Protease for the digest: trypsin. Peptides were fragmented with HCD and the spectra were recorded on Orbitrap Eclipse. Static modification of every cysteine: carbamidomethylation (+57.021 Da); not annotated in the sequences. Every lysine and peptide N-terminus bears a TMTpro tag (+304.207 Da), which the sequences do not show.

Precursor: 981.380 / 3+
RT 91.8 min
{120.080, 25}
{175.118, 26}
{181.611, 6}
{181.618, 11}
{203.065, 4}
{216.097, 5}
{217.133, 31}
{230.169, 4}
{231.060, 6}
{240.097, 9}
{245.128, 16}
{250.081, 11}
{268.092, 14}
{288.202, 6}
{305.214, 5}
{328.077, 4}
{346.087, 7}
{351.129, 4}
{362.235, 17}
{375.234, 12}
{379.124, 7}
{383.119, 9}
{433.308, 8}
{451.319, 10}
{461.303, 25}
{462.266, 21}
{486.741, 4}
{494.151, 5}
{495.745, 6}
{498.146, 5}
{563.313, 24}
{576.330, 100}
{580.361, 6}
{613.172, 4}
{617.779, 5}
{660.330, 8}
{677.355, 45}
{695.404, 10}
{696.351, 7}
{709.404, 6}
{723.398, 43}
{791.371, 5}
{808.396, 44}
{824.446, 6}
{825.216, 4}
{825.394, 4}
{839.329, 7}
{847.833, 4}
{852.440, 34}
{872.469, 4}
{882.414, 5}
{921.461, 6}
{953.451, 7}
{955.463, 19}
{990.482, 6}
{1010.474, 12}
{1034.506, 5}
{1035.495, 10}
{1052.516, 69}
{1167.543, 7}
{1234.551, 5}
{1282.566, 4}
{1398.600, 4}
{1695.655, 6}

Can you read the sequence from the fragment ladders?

Neutral precursor mass: 2941.118 Da, from m/z 981.380 at charge 3+.

Take water plus a proton (19.018) as the start and read the y series from the C-terminus:
y1 175.118: +156.100 = R
y2 288.202: +113.084 = L/I
y3 375.234: +87.032 = S
y4 462.266: +87.032 = S
y5 563.313: +101.047 = T
y6 677.355: +114.042 = N
y7 808.396: +131.041 = M
y8 955.463: +147.067 = F
y9 1052.516: +97.053 = P
y10 1167.543: +115.027 = D
y11 1282.566: +115.023 = D
Difference between MH+ and the last y ion: 1659.56 = a gap, left open

From the N-terminus, the b series, with one proton (1.007) as its origin:
b1 362.235: +361.228 = G with the terminal +304.21
b2 461.303: +99.068 = V
b3 576.330: +115.027 = D
b4 723.398: +147.068 = F
b5 852.440: +129.042 = E

Across the two ladders, b 852.440 to the complement of y 1282.566: 808.13 = a gap, left open

That gives GVDFE[808.13 Da]DDPFMNTSSLR; these steps do not settle the rest. Mass does not tell L from I, so L stands for either.

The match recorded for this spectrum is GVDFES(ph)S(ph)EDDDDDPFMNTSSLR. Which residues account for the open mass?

808.13 = S(ph)S(ph)EDDD (calculated 808.120)
The whole peptide comes to 2941.121 Da, against 2941.118 measured.

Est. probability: 99%
Peak annotations: 175.118 y1 | 288.202 y2 | 375.234 y3 | 462.266 y4 | 563.313 y5 | 677.355 y6 | 808.396 y7 | 955.463 y8 | 1052.516 y9 | 1167.543 y10 | 1282.566 y11 | 362.235 b1 | 461.303 b2 | 576.330 b3 | 723.398 b4 | 852.440 b5 | 660.330 y6-NH3 | 791.371 y7-NH3 | 1034.506 y9-H2O | 1035.495 y9-NH3 | 921.461 b6-H3PO4 | 433.308 a2 | 695.404 a4 | 824.446 a5 | 203.065 internal-DD-CO | 216.097 internal-NT | 217.133 internal-PF-CO | 231.060 internal-DD | 245.128 internal-PF | 346.087 internal-DDD | 120.080 Imm-F | 305.214 tag ion